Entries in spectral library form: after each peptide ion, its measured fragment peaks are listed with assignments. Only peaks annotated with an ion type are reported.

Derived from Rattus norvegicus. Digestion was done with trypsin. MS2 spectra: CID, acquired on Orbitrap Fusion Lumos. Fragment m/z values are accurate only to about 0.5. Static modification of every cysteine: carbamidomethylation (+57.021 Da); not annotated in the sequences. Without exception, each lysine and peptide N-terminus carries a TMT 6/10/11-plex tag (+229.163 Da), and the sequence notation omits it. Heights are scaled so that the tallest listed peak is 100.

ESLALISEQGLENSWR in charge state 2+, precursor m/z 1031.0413
  559.27 19 <b3>
  562.30 23 <y4>
  630.39 52 <b4>
  631.36 18 <b4 13C>
  743.42 52 <b5>
  856.45 41 <b6>
  861.56 22 <y7>
  943.70 31 <b7>
  989.73 28 <y8>
  1022.48 100 <prec-H2O^2>
  1072.64 15 <b8>
  1205.63 74 <y10>
  1206.56 30 <y10 13C>
  1257.67 15 <b10>
  1318.57 26 <y11>
  1319.52 17 <y11 13C>
  1432.11 34 <y12>
  1700.90 18 <b14>
Posterior probability: 99%

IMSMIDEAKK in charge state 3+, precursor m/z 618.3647
  343.26 11 <b1>
  376.22 44 <y1>
  377.21 6 <y1 13C>
  467.22 100 <y4^2>
  474.29 8 <b2>
  612.55 21 <prec-H2O^3>
  690.40 18 <y8^2>
  756.02 29 <y9^2>
  805.40 4 <b5>
  920.49 43 <b6>
  921.53 12 <b6 13C>
  1049.54 9 <b7>
Posterior probability: 99%

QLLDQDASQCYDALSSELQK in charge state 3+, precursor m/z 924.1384
  376.30 53 <y1>
  504.37 54 <y2>
  584.46 34 <b3>
  617.43 50 <y3>
  695.14 18 <b10^2>
  746.46 32 <y4>
  833.59 50 <y5>
  869.51 100 <b13^2>
  969.62 56 <b15^2>
  995.52 24 <b7-H2O>
  1013.55 49 <b7>
  1014.58 27 <b7 13C>
  1016.59 19 <y7-NH3>
  1033.77 19 <y7>
  1134.05 62 <b18^2>
  1228.73 41 <b9>
  1229.67 17 <b9 13C>
Posterior probability: 99%